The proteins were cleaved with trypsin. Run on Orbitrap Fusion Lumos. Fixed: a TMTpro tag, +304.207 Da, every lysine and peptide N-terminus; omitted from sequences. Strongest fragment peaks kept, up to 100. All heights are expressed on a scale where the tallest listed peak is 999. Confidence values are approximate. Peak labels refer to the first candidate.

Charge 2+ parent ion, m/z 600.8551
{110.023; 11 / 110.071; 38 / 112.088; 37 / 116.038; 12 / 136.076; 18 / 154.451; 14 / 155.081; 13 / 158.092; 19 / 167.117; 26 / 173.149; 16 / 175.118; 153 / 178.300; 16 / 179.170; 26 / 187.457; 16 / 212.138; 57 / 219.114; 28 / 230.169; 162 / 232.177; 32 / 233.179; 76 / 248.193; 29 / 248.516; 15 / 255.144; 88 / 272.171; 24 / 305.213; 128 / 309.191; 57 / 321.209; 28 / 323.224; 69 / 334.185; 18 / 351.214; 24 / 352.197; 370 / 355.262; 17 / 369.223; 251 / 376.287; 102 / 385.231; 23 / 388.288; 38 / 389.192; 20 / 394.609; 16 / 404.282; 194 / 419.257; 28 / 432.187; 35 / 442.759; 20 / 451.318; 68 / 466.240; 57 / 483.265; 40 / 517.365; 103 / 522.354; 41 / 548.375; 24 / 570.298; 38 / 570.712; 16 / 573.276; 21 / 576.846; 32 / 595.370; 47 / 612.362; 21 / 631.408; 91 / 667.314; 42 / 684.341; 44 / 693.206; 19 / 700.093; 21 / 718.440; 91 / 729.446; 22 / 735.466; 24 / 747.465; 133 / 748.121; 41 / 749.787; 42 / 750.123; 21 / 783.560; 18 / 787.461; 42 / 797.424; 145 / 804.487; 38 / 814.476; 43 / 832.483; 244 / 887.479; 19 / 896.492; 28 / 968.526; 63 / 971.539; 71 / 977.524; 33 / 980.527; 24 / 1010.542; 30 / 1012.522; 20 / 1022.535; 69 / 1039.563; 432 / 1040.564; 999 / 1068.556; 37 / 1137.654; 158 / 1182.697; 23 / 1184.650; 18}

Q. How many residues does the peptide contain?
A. Its length is 8 residues.

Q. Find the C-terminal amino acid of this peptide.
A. It is arginine (R).

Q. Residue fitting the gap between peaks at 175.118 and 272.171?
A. The residue matching the gap of 97.053 is proline (P), residue mass 97.053.

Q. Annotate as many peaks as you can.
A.
R-NH3 immonium 112.088
y1-NH3 158.092
y1 175.118
y2-NH3 255.144
y2 272.171
whole tag 305.213
y3-H2O 351.214
y3-NH3 352.197
y3 369.223
a1 376.287
b1 404.282
y4-NH3 466.240
y4 483.265
b2 517.365
y5 570.298
b3 631.408
y6-NH3 667.314
y6 684.341
b4 718.440
y7 797.424
a5 804.487
b5-H2O 814.476
b5 832.483

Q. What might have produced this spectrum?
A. VLNSNPPR (near certain, 99%)

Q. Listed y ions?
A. y1, y2, y3, y4, y5, y6 and y7.